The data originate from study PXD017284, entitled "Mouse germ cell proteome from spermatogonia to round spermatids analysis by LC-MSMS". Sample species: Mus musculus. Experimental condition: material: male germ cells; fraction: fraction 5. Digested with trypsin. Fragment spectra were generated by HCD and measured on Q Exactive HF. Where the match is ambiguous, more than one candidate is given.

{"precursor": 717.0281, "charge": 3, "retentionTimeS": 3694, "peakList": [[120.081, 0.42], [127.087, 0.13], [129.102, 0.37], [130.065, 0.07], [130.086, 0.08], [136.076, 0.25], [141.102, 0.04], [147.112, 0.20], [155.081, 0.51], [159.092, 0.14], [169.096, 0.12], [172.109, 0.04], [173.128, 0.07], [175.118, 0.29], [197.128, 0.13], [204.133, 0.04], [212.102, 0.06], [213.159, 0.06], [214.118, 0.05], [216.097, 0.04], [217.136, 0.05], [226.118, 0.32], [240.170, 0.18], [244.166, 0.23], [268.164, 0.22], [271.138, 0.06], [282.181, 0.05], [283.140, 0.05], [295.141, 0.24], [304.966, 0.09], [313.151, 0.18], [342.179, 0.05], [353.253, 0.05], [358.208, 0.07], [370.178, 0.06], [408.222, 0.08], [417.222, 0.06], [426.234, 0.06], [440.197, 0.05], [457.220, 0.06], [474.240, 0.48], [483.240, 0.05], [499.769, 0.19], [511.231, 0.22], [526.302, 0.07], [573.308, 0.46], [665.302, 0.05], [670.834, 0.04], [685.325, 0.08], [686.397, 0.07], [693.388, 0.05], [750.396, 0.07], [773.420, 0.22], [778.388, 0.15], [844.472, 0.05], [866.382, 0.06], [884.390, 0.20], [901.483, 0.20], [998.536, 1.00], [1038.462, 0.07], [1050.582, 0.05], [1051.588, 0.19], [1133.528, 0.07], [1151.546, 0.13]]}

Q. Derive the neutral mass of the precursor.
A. 2148.062 Da, the result of (m/z minus 1.00728) times 3.

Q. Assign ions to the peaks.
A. 175.118 [y(1) +R]; 417.222 [y(5)]; 474.240 [y(6) +G]; 573.308 [y(7) +V]; 686.397 [y(8) +I]; 773.420 [y(9) +S]; 901.483 [y(11) +GA]; 998.536 [y(12) +P]; 499.769 [y(12)++]; 216.097 [b(2) +QS]; 884.390 [b(10)]; 1038.462 [b(12) +PG]; 1151.546 [b(13) +I]; 866.382 [b(10)-H2O]; 1133.528 [b(13)-H2O]; 214.118 [int VGG]; 226.118 [int GAP]; 268.164 [int PGI]; 283.140 [int GAPG]; 313.151 [int PGAS]; 426.234 [int PGASI]; 440.197 [int PPGMG]; 511.231 [int PPGMGA]

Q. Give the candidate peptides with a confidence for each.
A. QSGTPPGMGAPGIPGASIVGGAGGR (confidence 99%)

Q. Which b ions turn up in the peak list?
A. b2, b10, b12 and b13.

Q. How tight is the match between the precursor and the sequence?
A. We calculate m/z 717.0321, so the error is -5.6 ppm.

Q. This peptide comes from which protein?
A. RAB11-binding protein RELCH (Relch, Q148V7), residues 140 to 164.

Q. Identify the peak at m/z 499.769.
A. Peak m/z 499.769 -> y(12)++: the last 12 residues (PGASIVGGAGGR), charge 2+.